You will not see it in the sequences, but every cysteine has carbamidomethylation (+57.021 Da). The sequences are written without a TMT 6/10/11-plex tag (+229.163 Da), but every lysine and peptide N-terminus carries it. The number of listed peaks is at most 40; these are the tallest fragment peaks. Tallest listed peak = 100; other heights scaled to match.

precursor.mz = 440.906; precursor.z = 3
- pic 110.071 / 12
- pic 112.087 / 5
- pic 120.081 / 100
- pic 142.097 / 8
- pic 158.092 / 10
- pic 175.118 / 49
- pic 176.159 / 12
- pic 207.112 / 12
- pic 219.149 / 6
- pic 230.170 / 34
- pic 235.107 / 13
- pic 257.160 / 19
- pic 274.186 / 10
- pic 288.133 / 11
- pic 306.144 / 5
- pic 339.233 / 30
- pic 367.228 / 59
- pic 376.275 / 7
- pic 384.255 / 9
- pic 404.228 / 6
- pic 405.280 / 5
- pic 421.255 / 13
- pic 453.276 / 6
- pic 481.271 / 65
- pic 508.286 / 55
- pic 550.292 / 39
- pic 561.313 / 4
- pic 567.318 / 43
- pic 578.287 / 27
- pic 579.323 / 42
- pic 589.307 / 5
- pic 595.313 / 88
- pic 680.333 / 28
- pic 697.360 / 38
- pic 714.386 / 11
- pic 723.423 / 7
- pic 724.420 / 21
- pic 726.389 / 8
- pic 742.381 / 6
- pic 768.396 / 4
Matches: {"HNNFASFVR": 0.99}
Molecular formula: C57[13C]4H90N17[15N]O15; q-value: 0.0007; From protein: HSF-type DNA-binding domain-containing protein (NEMVEDRAFT_v1g86916, A7RMH2); Precursor neutral mass: 1319.696 Da; Order not shown by the fragments: none
Interpreted peaks: {"imm F": 120.081, "b3": 595.313, "b2": 481.271, "b1": 367.228, "y4": 508.286, "y1": 175.118, "a3": 567.318, "y5": 579.323, "whole tag": 230.170, "a1": 339.233, "b3-NH3": 578.287, "y2-NH3": 257.160, "y3": 421.255, "int SF": 235.107, "imm H": 110.071, "int SF-CO": 207.112, "a4": 714.386, "int FAS-H2O": 288.133, "y1-NH3": 158.092, "y2": 274.186, "y6": 726.389, "b4": 742.381, "a2": 453.276, "y3-NH3": 404.228, "int FAS": 306.144, "imm R-NH3": 112.087, "y5-H2O": 561.313}

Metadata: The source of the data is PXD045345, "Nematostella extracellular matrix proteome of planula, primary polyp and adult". Biological source: Nematostella vectensis. Recorded for this sample: material: decellularized mesoglea (extracellular matrix). The digesting enzyme was trypsin. Spectra from Q Exactive.